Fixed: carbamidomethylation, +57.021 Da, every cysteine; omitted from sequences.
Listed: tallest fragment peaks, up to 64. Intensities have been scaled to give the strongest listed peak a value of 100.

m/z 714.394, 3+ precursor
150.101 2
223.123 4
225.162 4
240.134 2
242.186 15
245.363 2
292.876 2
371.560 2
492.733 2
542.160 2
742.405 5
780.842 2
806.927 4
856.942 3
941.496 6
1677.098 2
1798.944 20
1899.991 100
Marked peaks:
y13²⁺ 742.41
y14²⁺ 806.93
y16 1798.94
y17 1899.99
b2 242.19
y17-H2O²⁺ 941.50
b2-NH3 225.16
Sequence: LKTSVEGNSPRSEIVQQIR
How sure: 0.60

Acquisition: The biological source of the sample is Nitrososphaera viennensis EN76. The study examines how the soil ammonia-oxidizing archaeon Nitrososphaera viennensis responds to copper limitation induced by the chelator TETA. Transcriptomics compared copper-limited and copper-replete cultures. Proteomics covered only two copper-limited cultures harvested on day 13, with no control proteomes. Conditions of this sample: strain: EN76; material: cells; treatment: copper limitation (TETA chelator); time: 13 days; extract: TRIzol protein extract. Digested with trypsin. Spectra were acquired on Q Exactive Plus. Multiply charged fragments may be listed at their singly charged m/z, since the data were charge-deconvoluted.